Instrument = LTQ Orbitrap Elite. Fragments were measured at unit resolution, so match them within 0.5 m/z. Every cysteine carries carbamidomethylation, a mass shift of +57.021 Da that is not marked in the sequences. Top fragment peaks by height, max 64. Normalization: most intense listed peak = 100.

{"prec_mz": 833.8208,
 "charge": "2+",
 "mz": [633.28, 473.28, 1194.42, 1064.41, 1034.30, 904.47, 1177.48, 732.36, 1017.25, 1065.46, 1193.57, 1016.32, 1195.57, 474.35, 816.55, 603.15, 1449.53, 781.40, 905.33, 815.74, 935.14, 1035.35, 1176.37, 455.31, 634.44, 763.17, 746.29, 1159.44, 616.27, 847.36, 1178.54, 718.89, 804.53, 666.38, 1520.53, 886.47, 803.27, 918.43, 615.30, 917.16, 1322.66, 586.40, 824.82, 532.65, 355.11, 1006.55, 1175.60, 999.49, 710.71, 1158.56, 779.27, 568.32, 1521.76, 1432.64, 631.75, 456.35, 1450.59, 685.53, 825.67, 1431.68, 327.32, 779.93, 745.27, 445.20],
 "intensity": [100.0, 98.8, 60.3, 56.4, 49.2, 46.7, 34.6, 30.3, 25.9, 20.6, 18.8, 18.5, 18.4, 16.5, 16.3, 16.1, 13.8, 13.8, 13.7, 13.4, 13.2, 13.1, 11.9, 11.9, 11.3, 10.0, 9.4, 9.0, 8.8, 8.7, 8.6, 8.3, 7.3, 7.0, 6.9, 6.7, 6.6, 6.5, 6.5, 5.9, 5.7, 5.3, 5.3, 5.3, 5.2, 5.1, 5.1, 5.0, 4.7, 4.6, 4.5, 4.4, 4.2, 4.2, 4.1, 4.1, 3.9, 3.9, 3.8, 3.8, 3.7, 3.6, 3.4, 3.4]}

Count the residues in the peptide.
Residue count: 15.

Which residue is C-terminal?
Lysine [K].

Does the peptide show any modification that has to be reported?
Negative.

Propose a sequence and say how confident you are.
- DDNEECGDVCPGTAK (confidence 99%)

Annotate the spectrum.
633.28 y6, 473.28 y5, 1194.42 b10, 1064.41 y10, 1034.30 b9, 904.47 y9, 732.36 y7, 1017.25 b9-NH3, 1065.46 y10 iso1, 1193.57 y11, 1016.32 b9-H2O, 1195.57 b10 iso1, 474.35 y5 iso1, 603.15 b5, 1449.53 b13, 905.33 y9 iso1, 935.14 b8, 1035.35 b9 iso1, 1176.37 b10-H2O, 455.31 y5-H2O, 634.44 y6 iso1, 763.17 b6, 746.29 b6-NH3, 616.27 y6-NH3, 847.36 y8, 718.89 y13++, 1520.53 b14, 886.47 y9-H2O, 803.27 b7-NH3, 615.30 y6-H2O, 917.16 b8-H2O, 1322.66 y12, 824.82 precursor-H2O++, 532.65 y10++, 1175.60 y11-H2O, 456.35 y5-H2O iso1, 1450.59 b13 iso1, 745.27 b6-H2O

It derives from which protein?
Insulin receptor (Insr, P15208), residues 177 to 191.

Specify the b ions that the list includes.
b5, b6, b8, b9, b10, b13 and b14.

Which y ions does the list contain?
y5, y6, y7, y8, y9, y10, y11, y12 and y13.

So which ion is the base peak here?
The peak at m/z 633.28 is assigned to y6, which represents the last 6 residues (CPGTAK), charge 1+.